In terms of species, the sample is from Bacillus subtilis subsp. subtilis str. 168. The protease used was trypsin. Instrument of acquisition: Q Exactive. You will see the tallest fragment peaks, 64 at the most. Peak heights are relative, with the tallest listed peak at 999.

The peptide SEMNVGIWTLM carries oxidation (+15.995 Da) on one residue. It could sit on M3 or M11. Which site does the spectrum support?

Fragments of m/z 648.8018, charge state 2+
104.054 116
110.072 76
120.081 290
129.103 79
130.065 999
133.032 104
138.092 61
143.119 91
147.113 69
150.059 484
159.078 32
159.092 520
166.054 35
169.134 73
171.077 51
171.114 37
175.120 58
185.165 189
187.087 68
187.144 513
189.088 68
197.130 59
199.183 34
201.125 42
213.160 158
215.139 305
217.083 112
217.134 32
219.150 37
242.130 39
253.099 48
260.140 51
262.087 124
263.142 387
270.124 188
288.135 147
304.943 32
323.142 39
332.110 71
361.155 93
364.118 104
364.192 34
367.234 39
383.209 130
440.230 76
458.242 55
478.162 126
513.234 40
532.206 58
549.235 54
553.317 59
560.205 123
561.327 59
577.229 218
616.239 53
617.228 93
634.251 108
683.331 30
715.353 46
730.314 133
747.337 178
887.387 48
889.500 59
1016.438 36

Fits M3, not M11: y1 at 150.059, y2 at 263.142 and b5 at 577.229. SEM(ox)NVGIWTLM, with M3 as the site.

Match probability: 99%
Assignments: [(104.054, "immonium M"), (150.059, "y1"), (159.092, "immonium W"), (189.088, "a2"), (217.083, "b2"), (263.142, "y2"), (361.155, "internal M(ox)NV"), (364.118, "b3"), (364.192, "y3"), (458.242, "internal GIWT"), (478.162, "b4"), (513.234, "b5-CH4SO"), (549.235, "a5"), (560.205, "b5-NH3"), (577.229, "b5"), (616.239, "b6-H2O"), (617.228, "b6-NH3"), (634.251, "b6"), (730.314, "b7-NH3"), (747.337, "b7")]